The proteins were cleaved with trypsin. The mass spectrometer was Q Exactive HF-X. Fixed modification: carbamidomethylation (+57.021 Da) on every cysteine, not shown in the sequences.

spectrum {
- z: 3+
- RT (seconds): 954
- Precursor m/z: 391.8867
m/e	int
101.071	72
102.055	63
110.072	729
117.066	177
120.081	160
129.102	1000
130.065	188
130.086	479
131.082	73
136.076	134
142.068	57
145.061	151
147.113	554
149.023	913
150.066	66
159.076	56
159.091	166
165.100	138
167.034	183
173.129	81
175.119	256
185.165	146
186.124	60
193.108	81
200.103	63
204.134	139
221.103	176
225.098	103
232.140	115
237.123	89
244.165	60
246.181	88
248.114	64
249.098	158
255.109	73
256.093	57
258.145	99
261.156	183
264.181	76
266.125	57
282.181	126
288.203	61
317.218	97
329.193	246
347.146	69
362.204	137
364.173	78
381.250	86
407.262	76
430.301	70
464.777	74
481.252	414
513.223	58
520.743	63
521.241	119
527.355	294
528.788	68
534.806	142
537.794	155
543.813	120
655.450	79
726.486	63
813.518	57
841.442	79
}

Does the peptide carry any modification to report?
No reportable modification.

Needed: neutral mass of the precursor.
Using (m/z − 1.00728) × 3, the mass is 1172.638 Da.

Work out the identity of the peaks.
y1-H2O at 129.102, y1 at 147.113, y1-NH3 at 130.086, y5 at 527.355, a2 at 117.066, b2 at 145.061, y11-H2O++ at 534.806, PLA internal at 282.181, y11++ at 543.813, y3 at 317.218, y2 at 246.181, PLAV internal at 381.250, y6 at 655.450, y5++ at 264.181, y8++ at 407.262, y9++ at 464.777, y4 at 430.301, y7 at 726.486, y8 at 813.518

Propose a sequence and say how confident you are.
SGTDSAKPLAVK (firm, 99%)

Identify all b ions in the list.
b2.